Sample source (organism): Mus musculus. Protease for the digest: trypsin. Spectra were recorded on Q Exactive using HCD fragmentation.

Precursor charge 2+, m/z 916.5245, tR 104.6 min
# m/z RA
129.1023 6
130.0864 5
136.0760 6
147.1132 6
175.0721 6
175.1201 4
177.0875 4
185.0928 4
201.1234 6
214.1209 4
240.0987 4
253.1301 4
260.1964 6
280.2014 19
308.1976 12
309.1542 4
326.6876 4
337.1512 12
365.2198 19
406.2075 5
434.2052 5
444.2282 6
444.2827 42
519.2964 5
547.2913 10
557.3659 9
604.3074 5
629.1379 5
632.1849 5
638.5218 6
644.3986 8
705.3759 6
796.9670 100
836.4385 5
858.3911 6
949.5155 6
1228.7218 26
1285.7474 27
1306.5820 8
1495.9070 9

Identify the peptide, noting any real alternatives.
(pyro)-QQPPLGPSSSLLSLPSLK [0.99]

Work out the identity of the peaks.
129.1023 [y1-H2O], 130.0864 [y1-NH3], 147.1132 [y1], 175.0721 [int SS], 185.0928 [int PS], 201.1234 [int SL], 240.0987 [b2], 260.1964 [y2], 308.1976 [int PPL], 309.1542 [a3], 337.1512 [b3], 365.2198 [int PPLG], 406.2075 [a4], 434.2052 [b4], 444.2827 [y4], 519.2964 [a5], 547.2913 [b5], 557.3659 [y5], 604.3074 [b6], 644.3986 [y6], 796.9670 [y16^2+], 858.3911 [b9-NH3], 1228.7218 [y12], 1285.7474 [y13]